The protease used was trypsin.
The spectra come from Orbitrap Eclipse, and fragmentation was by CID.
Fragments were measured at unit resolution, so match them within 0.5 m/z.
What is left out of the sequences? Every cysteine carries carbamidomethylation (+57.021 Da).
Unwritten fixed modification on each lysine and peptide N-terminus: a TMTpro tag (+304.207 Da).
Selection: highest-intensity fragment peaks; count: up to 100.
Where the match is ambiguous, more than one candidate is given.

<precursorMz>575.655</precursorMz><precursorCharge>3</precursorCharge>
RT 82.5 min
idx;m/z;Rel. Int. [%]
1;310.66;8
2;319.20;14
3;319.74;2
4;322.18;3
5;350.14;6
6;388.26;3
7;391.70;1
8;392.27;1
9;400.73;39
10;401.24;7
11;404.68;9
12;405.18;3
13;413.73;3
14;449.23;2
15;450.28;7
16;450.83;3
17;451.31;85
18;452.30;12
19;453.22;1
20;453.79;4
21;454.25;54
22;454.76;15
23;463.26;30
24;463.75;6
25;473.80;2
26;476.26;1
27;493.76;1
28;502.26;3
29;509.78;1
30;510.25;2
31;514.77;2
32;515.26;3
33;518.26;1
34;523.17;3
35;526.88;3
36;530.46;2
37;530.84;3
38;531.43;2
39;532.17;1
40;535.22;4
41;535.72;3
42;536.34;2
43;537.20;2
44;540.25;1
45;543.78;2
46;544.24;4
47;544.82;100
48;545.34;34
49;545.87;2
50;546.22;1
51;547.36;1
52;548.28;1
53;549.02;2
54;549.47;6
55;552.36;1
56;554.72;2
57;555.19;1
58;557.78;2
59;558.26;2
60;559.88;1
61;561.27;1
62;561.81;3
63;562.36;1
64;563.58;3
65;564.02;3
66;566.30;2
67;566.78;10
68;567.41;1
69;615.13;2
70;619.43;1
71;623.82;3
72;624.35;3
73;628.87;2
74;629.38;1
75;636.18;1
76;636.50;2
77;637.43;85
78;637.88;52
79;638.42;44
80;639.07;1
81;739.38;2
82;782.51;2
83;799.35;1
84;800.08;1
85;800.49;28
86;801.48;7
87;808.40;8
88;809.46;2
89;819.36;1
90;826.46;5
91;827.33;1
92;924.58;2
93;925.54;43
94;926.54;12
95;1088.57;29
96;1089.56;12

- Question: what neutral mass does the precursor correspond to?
  Using (m/z − 1.00728) × 3, the mass is 1723.943 Da.

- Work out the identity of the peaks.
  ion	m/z
b7²⁺	544.82
y2	637.43
y1	451.31
b6-H2O²⁺	454.25
b8²⁺	637.88
b6	925.54
y3²⁺	400.73
b6²⁺ or a2	463.26
b7	1088.57
y3	800.49
y2²⁺	319.20
b6 iso1	926.54
b7 iso1	1089.56
y1 iso1	452.30
b5-H2O²⁺	404.68
b5-H2O	808.40
y3 iso1	801.48
y4²⁺	450.28
b5	826.46
b5²⁺	413.73
b4	739.38
b5-H2O iso1	809.46
b5 iso1	827.33

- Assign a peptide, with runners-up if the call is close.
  {"EGTFSVYWK": "probable, 95%"}

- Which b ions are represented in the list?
  b4, b5, b6, b7 and b8.

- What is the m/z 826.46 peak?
  The ion at m/z 826.46 is b5, corresponding to the first 5 residues (EGTFS), charge 1+.